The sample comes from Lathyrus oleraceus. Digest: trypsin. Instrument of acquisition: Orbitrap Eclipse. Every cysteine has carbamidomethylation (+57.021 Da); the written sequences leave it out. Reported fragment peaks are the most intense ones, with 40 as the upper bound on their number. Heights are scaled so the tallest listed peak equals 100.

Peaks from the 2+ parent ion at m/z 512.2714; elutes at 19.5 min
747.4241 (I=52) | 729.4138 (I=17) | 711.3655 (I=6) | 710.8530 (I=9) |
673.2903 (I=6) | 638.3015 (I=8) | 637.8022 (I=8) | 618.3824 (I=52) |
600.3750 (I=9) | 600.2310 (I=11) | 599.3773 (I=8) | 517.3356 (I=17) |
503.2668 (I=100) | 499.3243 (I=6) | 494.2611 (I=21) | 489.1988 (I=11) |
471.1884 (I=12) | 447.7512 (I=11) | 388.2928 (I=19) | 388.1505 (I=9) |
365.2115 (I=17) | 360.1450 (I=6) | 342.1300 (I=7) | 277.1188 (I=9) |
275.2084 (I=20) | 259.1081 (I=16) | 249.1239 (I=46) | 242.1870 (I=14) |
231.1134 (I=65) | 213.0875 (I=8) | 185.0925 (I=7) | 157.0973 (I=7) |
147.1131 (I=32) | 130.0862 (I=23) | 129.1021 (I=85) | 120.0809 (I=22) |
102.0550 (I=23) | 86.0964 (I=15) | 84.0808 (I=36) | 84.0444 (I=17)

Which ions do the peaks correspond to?
147.1131 [y1+], 275.2084 [y2+], 388.2928 [y3+], 517.3356 [y4+], 618.3824 [y5+], 747.4241 [y6+], 447.7512 [y7++], 277.1188 [b2+], 129.1021 [y1-H2O+], 130.0862 [y1-NH3+], 499.3243 [y4-H2O+], 600.3750 [y5-H2O+], 729.4138 [y6-H2O+], 365.2115 [y6-H2O++], 259.1081 [b2-H2O+], 388.1505 [b3-H2O+], 489.1988 [b4-H2O+], 102.0550 [a1+], 249.1239 [a2+], 503.2668 [prec-H2O++], 242.1870 [int LK], 84.0444 [immonium E-H2O], 84.0808 [immonium K-NH3], 86.0964 [immonium L/I], 120.0809 [immonium F]

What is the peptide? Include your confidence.
EFETELKK
Confidence in the match: very strong

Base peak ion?
m/z 503.2668 is prec-H2O++: the whole peptide after loss of water.

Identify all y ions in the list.
y1, y2, y3, y4, y5, y6 and y7.